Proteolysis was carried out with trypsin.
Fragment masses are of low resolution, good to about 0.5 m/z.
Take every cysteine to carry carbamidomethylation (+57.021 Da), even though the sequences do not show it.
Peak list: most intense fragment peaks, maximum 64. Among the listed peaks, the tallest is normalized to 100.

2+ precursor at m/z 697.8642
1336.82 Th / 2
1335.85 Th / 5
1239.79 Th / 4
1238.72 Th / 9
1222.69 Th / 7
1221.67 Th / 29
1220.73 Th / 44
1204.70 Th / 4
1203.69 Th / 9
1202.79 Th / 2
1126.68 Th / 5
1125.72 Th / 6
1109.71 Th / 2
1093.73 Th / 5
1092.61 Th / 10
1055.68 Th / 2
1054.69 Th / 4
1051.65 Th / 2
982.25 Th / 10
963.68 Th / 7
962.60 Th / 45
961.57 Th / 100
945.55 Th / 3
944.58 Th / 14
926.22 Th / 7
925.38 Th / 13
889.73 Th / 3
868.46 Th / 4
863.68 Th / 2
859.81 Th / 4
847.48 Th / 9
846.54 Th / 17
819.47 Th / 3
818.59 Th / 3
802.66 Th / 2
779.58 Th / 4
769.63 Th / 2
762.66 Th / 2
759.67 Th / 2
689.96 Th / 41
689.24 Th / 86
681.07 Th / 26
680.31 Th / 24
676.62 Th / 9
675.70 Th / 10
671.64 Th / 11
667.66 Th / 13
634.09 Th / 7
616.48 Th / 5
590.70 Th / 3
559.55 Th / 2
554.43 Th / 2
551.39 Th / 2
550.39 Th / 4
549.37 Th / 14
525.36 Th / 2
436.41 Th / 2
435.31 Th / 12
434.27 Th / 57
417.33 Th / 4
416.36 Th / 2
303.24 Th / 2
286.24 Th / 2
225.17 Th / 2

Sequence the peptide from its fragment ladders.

Precursor m/z 697.8642, charge 2+, neutral mass 1393.714 Da.

y series from the C-terminal end, starting value H2O + H+ (19.018):
y2 303.24: +284.22 = a gap that may be F + H, or H + M(+15.99), or K/Q + R (this step gives no order)
y3 434.27: +131.03 = M
y4 549.37: +115.10 = D
y6 779.58: +230.21 = a gap that may be D + D, or E + T, or M + V (this step gives no order)
y8 1054.69: +275.11 = a gap that may be C(+57.02) + D, or F + K/Q, or K/Q + M(+15.99) (this step gives no order)
y9 1125.72: +71.03 = A
y10 1238.72: +113.00 = L/I
Spacing between the final y ion and MH+: 156.00 = R

Starting from a proton (1.007), the b series reads from the N-terminus:
b(n) 616.48: +615.47 = a stretch of undetermined residues
b(n) 846.54: +230.06 = a gap that may be D + D, or E + T, or M + V (this step gives no order)
b(n) 961.57: +115.03 = D
b(n) 1092.61: +131.04 = M
b(n) 1220.73: +128.12 = K/Q
Step from the final b ion to the whole peptide (MH+ - H2O): 155.98 = R

The steps fix RLA(275.11 Da)(230.06 Da)DM(K/Q)R, where a mass stands for residues that they leave open. Read L as L or I.

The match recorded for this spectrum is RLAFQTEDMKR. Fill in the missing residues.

FQ accounts for the 275.11 gap (calc. 275.127).
TE accounts for the 230.06 gap (calc. 230.090).
Calculated mass 1393.714 Da; observed 1393.714 Da.

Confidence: 99%
Fragment assignments: {"303.24": "y2", "434.27": "y3", "549.37": "y4", "779.58": "y6", "1054.69": "y8", "1125.72": "y9", "1238.72": "y10", "616.48": "b5", "846.54": "b7", "961.57": "b8", "1092.61": "b9", "1220.73": "b10", "286.24": "y2-NH3", "416.36": "y3-H2O", "417.33": "y3-NH3", "944.58": "b8-NH3", "1203.69": "b10-NH3", "818.59": "a7", "689.24": "precursor-H2O(2+)", "435.31": "y3 iso1", "550.39": "y4 iso1", "847.48": "b7 iso1", "945.55": "b8-NH3 iso1", "962.60": "b8 iso1", "1055.68": "y8 iso1", "1093.73": "b9 iso1", "1126.68": "y9 iso1", "1204.70": "b10-NH3 iso1", "1239.79": "y10 iso1"}